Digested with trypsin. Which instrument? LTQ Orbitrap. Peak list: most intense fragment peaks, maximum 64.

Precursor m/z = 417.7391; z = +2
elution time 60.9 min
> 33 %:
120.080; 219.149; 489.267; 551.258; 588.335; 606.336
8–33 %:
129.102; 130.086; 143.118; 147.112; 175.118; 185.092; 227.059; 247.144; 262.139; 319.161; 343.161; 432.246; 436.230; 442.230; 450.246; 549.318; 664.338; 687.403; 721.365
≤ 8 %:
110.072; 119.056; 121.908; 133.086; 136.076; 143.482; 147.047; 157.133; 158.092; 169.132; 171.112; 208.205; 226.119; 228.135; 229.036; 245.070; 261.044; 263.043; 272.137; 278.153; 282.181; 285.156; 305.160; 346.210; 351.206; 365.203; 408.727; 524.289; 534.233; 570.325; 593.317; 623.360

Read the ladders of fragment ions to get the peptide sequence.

The precursor has m/z 417.7391 and charge 2+, which gives a neutral mass of 833.464 Da.

y series, C-terminal end first, starting from the mass of water plus a proton (19.018):
y1 147.112: +128.094 = K
y2 262.139: +115.027 = D
y3 319.161: +57.022 = G
y4 432.246: +113.085 = L/I
y5 489.267: +57.021 = G
y6 588.335: +99.068 = V
y7 687.403: +99.068 = V
Last y ion to whole peptide (MH+): 147.07 = F

From a start of one proton (1.007), the b ions read from the N-terminal end:
b2 247.144: +246.137 = a gap that could be F + V
b3 346.210: +99.066 = V

Record: peptide FVVGLGDK, matched; mass 833.465 Da, calculated. The ladders do not distinguish L from I.

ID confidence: 0.99
Marked peaks: 147.112 (y_1) | 262.139 (y_2) | 319.161 (y_3) | 432.246 (y_4) | 489.267 (y_5) | 588.335 (y_6) | 687.403 (y_7) | 247.144 (b_2) | 346.210 (b_3) | 129.102 (y_1-H2O) | 130.086 (y_1-NH3) | 570.325 (y_6-H2O) | 219.149 (a_2) | 143.118 (int GL-CO) | 171.112 (int GL) | 228.135 (int GLG) | 343.161 (int GLGD) | 120.080 (imm. F)